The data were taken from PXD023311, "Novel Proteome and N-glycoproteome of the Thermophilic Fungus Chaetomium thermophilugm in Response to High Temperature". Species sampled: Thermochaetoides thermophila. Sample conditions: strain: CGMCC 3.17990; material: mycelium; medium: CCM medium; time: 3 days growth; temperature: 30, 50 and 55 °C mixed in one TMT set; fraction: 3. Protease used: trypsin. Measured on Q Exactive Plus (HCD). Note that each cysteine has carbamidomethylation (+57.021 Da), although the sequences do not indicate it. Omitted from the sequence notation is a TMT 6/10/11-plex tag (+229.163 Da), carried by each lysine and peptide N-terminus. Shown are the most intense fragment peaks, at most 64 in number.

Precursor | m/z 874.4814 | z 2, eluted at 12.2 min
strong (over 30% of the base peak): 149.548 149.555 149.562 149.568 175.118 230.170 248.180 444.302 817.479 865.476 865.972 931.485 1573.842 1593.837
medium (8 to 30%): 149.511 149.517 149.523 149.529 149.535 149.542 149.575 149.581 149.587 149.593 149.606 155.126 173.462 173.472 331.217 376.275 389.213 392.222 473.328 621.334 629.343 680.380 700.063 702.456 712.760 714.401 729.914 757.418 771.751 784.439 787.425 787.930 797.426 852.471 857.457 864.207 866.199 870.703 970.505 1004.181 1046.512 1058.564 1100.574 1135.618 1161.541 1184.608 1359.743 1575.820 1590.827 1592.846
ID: KDDAQITEVDR (very high)
Calculated monoisotopic mass: 1746.9518 Da
Error: -2.0 ppm
Share of listed intensity explained: 34%
Bond coverage: 6 of 10
Organism: Chaetomium thermophilum
Observed mass: 1746.948 Da
Identified fragments: 175.118 is y1 | 230.170 is whole tag | 389.213 is y3 | 680.380 is b8++ | 702.456 is b2 | 729.914 is b9++ | 787.425 is b10++ | 787.930 is b10++ 13C | 817.479 is b3 | 865.476 is precursor-H2O++ | 865.972 is precursor-NH3++ | 931.485 is y8 | 1046.512 is y9 | 1161.541 is y10 | 1359.743 is b8 | 1573.842 is b10